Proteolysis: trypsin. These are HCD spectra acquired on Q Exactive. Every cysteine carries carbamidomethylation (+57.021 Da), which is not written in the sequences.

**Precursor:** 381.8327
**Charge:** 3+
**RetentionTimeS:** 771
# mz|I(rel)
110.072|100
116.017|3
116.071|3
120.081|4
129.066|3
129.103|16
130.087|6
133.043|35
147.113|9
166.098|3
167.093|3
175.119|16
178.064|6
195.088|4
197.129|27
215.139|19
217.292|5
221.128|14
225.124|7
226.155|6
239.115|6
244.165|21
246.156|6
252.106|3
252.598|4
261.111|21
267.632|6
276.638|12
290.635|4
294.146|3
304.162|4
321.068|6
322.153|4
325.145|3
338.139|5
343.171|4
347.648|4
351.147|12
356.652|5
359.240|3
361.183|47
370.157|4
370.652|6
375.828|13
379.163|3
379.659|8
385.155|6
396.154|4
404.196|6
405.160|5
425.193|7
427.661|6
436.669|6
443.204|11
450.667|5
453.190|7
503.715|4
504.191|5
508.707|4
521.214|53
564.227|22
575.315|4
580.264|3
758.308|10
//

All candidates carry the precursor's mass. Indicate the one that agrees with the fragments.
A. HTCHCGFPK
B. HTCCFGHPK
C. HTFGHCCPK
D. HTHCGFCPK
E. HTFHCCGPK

C
Matched b and y ions by option: 6 for A, 6 for B, 15 for C, 8 for D and 8 for E.

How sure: 99%
Peak labels:
- 110.072: immonium H
- 120.081: immonium F
- 129.103: y1-H2O
- 130.087: y1-NH3
- 133.043: immonium C(cam)
- 147.113: y1
- 226.155: y2-H2O
- 239.115: b2
- 244.165: y2
- 290.635: b5++
- 351.147: y5++
- 370.652: b6++
- 375.828: p-H2O+++
- 379.659: y6++
- 404.196: y3
- 425.193: b4-H2O
- 443.204: b4
- 450.667: b7++
- 453.190: y7++
- 503.715: y8++
- 564.227: y4
- 580.264: b5
- 758.308: y6